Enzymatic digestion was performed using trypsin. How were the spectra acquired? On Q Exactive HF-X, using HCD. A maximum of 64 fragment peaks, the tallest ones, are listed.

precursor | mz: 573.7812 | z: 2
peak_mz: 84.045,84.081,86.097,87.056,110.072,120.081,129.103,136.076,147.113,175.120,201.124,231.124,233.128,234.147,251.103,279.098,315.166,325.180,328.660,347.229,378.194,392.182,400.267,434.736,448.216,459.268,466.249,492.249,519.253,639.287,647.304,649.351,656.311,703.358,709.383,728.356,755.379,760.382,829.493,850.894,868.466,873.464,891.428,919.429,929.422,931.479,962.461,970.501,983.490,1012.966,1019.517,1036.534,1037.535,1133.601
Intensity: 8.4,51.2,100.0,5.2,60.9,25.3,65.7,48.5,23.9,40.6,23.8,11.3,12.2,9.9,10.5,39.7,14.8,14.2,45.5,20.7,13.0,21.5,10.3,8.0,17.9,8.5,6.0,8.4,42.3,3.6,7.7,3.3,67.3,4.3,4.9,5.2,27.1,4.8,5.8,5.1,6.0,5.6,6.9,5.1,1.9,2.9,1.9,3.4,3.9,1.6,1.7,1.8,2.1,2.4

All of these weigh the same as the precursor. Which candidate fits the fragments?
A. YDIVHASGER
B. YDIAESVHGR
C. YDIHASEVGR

A, YDIVHASGER. b and y ions that find a matching peak: 13 for A, 9 for B and 9 for C.

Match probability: 99%
Peak assignments:
imm L/I: 86.097
y(6): 656.311
imm H: 110.072
imm Y: 136.076
y(6) 2+: 328.660
y(5): 519.253
y(1): 175.120
b(2): 279.098
y(7): 755.379
b(3): 392.182
y(4): 448.216
y(7) 2+: 378.194
a(2): 251.103
y(9) 2+: 492.249
imm E-H2O: 84.045
y(8) 2+: 434.736
y(8): 868.466
y(9): 983.490
y(6)-NH3: 639.287